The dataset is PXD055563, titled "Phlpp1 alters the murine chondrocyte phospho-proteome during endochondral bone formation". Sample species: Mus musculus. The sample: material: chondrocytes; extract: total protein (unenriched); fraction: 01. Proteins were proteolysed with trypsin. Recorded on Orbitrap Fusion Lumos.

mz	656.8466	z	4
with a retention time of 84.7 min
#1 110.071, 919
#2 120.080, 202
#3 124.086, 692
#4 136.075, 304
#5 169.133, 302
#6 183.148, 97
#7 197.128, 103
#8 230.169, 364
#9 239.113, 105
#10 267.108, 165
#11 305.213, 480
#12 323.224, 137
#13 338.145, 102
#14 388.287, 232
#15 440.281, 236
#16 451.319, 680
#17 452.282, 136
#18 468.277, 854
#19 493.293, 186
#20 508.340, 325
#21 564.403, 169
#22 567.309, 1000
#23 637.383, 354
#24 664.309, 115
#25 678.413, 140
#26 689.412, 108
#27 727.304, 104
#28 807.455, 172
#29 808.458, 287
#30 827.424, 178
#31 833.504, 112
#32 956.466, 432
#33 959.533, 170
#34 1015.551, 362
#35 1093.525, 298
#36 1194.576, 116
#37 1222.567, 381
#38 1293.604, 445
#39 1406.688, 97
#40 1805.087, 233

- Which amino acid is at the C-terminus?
  Residue: lysine (K).

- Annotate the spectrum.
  {"110.071": "immonium H", "120.080": "immonium F", "136.075": "immonium Y", "169.133": "int. PV-CO", "197.128": "int. PV", "239.113": "int. HT", "267.108": "int. EH", "305.213": "tag ion", "338.145": "int. HEA", "451.319": "y1", "452.282": "b1", "508.340": "y2", "567.309": "b2", "637.383": "y3", "727.304": "int. PYEHEA", "827.424": "b4", "833.504": "y5", "956.466": "b5", "1093.525": "b6", "1194.576": "a7", "1222.567": "b7", "1293.604": "b8", "1406.688": "b9"}

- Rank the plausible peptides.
  (tmtpro)-FDPYEHEALFHTPVEGK(tmtpro)
ID confidence: almost certain, 99%

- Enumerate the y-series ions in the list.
  y1, y2, y3 and y5.